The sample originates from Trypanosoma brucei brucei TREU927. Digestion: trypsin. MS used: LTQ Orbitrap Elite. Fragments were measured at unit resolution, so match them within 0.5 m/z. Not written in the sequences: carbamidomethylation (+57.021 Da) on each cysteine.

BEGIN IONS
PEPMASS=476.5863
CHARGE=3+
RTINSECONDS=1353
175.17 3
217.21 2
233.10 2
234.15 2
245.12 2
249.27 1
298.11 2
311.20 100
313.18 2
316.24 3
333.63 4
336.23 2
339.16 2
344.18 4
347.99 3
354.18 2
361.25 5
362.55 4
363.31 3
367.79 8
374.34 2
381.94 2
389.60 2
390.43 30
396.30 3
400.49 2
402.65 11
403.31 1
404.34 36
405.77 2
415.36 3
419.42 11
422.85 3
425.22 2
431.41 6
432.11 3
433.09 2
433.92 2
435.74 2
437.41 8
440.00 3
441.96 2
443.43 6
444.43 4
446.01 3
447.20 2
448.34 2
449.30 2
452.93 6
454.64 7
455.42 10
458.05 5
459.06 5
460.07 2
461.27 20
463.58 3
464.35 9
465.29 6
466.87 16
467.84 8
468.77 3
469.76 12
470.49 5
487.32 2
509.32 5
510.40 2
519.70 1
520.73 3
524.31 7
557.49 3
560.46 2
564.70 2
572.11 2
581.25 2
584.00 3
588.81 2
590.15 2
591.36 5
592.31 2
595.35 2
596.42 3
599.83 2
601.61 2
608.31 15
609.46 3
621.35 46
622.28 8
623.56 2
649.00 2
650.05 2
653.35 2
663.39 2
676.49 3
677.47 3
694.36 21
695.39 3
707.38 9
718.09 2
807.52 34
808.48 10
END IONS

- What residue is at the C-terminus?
  Arginine (R).

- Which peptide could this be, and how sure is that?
  IMQHALIPYGER [near certain]

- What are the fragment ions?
  175.17 -> y1, 245.12 -> b2, 311.20 -> y5^2, 361.25 -> y3, 367.79 -> y6^2, 404.34 -> b7^2, 524.31 -> y4, 621.35 -> y5, 622.28 -> y5 iso1, 694.36 -> b6, 695.39 -> b6 iso1, 807.52 -> b7, 808.48 -> b7 iso1